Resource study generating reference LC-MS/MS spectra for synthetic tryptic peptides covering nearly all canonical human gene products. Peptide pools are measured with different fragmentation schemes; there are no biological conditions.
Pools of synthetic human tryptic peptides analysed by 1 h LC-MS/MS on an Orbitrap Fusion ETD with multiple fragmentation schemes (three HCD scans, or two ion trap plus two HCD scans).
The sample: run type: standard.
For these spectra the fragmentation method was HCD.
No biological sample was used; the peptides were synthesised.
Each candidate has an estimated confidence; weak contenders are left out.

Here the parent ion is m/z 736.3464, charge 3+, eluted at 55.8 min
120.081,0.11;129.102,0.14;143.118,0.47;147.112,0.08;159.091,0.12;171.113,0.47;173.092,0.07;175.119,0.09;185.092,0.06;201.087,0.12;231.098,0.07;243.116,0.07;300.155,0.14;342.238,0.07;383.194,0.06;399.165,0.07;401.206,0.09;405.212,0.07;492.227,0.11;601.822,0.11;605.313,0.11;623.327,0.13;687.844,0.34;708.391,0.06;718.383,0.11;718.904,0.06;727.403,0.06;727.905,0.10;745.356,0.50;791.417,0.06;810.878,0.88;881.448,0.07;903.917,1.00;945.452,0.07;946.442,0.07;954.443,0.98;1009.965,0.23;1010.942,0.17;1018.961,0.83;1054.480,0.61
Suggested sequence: VAETWMDEFAEYIYQRR, 0.99
Mods: none | Formula: C100H143N25O30S | Precursor mass error: +0.9 ppm | Bonds covered: 9 of 16 | Neutral mass: 2206.017 Da | Order not shown by the fragments: F9-R16
Peak labels: 175.119 -> y1 +R | 623.327 -> y9²⁺ | 687.844 -> y10²⁺ +E | 745.356 -> y11²⁺ +D | 810.878 -> y12²⁺ +M | 903.917 -> y13²⁺ +W | 954.443 -> y14²⁺ +T | 1018.961 -> y15²⁺ +E | 1054.480 -> y16²⁺ +A | 171.113 -> b2 +VA | 300.155 -> b3 +E | 401.206 -> b4 +T | 605.313 -> y4-NH3 | 1009.965 -> y15-H2O²⁺ | 383.194 -> b4-H2O | 143.118 -> a2 | 173.092 -> internal-AE-CO | 201.087 -> internal-AE | 231.098 -> internal-ET | 405.212 -> internal-IYQ | 120.081 -> imm. F | 159.091 -> imm. W